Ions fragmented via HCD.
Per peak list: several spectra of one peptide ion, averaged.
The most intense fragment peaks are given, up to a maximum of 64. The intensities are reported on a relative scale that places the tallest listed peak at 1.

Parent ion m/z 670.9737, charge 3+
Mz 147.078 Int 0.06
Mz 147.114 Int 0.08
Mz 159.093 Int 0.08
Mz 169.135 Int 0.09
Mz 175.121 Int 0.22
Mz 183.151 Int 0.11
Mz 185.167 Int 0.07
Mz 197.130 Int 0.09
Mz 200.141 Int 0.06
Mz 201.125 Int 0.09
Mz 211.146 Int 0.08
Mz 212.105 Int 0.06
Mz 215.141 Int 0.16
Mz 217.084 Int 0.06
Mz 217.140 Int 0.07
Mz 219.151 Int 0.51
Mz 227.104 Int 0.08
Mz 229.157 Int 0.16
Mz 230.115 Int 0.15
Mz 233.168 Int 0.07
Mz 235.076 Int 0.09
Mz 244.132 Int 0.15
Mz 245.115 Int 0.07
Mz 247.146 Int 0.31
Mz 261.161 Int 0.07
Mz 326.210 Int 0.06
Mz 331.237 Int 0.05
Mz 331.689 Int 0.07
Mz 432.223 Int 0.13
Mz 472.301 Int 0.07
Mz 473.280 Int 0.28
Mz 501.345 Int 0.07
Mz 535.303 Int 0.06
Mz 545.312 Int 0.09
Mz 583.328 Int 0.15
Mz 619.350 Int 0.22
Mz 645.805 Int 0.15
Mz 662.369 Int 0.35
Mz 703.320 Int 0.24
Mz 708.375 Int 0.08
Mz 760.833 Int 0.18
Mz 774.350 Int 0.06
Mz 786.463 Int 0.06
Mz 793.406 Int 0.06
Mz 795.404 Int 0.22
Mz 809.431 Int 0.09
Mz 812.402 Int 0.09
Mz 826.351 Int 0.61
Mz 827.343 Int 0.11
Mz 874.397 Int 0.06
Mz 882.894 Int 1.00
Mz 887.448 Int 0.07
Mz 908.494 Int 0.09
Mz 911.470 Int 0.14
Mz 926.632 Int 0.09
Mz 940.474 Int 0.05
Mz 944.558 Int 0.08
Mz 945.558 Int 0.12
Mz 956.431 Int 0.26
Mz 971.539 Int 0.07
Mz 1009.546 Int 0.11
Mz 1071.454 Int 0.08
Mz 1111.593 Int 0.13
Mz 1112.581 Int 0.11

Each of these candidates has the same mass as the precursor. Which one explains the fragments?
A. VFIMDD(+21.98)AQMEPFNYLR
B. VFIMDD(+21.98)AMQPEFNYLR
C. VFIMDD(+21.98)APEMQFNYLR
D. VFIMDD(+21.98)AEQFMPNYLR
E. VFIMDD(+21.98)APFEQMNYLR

Option D: VFIMDD(+21.98)AEQFMPNYLR. Matching the b and y ions to the spectrum gives 8 for A, 7 for B, 7 for C, 12 for D and 7 for E.

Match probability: 0.99
Fragment annotation: 175.121 is y1; 212.105 is int PN; 219.151 is a2; 233.168 is int FI-28; 247.146 is b2; 261.161 is int FI; 331.689 is y5^2; 662.369 is y5; 703.320 is y11^2; 760.833 is y12^2; 793.406 is y6; 826.351 is y13^2; 882.894 is y14^2; 940.474 is y7; 956.431 is y15^2; 1071.454 is b9